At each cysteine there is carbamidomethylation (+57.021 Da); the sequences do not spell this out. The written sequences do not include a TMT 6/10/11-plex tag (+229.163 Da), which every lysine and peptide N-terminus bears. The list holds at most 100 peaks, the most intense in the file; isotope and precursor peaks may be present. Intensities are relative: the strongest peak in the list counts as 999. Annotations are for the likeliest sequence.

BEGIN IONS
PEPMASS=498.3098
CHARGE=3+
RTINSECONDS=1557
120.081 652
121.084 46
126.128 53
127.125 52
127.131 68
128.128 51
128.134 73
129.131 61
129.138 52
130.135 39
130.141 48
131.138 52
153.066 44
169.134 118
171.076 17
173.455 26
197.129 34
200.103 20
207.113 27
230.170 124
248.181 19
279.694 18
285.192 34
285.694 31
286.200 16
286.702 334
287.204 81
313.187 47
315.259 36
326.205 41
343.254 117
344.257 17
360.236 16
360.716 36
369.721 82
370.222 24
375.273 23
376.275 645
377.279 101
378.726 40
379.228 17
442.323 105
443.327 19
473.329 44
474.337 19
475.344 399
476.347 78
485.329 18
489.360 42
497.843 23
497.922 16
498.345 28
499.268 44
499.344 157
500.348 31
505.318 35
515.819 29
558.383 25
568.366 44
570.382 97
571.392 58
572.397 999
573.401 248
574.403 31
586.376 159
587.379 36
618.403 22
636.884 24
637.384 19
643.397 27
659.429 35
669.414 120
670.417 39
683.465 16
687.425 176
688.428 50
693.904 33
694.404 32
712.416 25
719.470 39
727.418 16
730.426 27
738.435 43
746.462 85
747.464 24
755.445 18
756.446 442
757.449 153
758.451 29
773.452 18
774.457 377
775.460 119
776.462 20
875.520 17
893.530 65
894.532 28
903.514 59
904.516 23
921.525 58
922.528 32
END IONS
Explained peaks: imm F (120.081), imm F M+1 (121.084), reporter (126.128), reporter (127.125), reporter (127.131), reporter (128.128), reporter (128.134), reporter (129.131), reporter (129.138), reporter (130.135), reporter (130.141), reporter (131.138), PV-CO internal (169.134), PV internal (197.129), tag ion (230.170), y3++ (286.702), y3++ M+1 (287.204), a1 (315.259), b1 (343.254), b1 M+1 (344.257), y4++ (360.236), y1 (376.275), y1 M+1 (377.279), b2 (442.323), b2 M+1 (443.327), y2 (475.344), y2 M+1 (476.347), a4 (558.383), b4-H2O (568.366), y3 (572.397), y3 M+1 (573.401), y3 M+2 (574.403), b4 (586.376), b4 M+1 (587.379), a5 (659.429), b5-H2O (669.414), b5-H2O M+1 (670.417), b5 (687.425), b5 M+1 (688.428), y4 (719.470), a6 (746.462), a6 M+1 (747.464), b6-H2O (756.446), b6-H2O M+1 (757.449), b6-H2O M+2 (758.451), b6 (774.457), b6 M+1 (775.460), b6 M+2 (776.462), a7 (893.530), a7 M+1 (894.532), b7-H2O (903.514), b7-H2O M+1 (904.516), b7 (921.525), b7 M+1 (922.528)
Peptide matches: {"IVGSTSFPVK": "confident"}
Calculated monoisotopic mass: 1491.9067 Da
Share of listed intensity explained: 82%
Bond coverage: 8 of 9
Order taken from the database: G3-S4

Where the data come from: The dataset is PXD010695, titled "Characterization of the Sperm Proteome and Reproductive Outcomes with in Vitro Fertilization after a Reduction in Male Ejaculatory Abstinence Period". Organism of origin: Homo sapiens. The study asks why semen from a short ejaculatory abstinence gives better sperm quality and IVF outcomes. Normal men gave a semen sample after 3–7 days of abstinence and a second one after 1–3 hours, and sperm proteomes and protein lysine modifications were compared between the two abstinence periods. Sample details: material: sperm from semen; clinical group: normal. Protein digestion was performed with trypsin. Instrument = Orbitrap Fusion; fragmentation = HCD.